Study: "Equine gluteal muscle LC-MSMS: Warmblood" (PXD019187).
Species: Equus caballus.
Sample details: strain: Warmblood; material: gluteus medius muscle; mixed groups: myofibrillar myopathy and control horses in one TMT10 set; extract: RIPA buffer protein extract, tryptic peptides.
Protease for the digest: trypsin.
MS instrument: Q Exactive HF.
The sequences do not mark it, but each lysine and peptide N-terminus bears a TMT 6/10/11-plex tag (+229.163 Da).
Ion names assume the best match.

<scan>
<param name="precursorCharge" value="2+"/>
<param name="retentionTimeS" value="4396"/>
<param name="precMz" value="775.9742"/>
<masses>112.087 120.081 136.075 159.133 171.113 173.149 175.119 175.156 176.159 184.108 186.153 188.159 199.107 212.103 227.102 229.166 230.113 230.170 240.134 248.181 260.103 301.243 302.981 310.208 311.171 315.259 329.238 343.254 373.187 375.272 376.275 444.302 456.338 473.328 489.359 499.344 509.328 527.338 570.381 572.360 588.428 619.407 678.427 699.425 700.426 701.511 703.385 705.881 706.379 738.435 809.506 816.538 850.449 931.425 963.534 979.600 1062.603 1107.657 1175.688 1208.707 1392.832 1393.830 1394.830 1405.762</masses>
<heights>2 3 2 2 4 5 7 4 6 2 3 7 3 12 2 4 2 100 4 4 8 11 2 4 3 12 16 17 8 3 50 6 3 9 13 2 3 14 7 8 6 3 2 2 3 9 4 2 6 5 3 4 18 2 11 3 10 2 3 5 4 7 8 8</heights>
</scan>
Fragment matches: 376.275 = y1; 489.359 = y2; 588.428 = y3; 701.511 = y4; 816.538 = y5; 979.600 = y6; 1107.657 = y7; 1208.707 = y8; 343.254 = b1; 444.302 = b2; 572.360 = b3; 850.449 = b5; 963.534 = b6; 1062.603 = b7; 1175.688 = b8; 315.259 = a1; 136.075 = immonium Y; 230.170 = tag ion
Best candidate: LTQYDLVIK, almost certain, 99%
Mods: only the fixed ones; Mass error: -9.5 ppm; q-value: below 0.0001; Protein: Inter-alpha-trypsin inhibitor heavy chain H1 (ITIH1, A0A9L0S1S1); Location: 171-179; Order taken from the database: none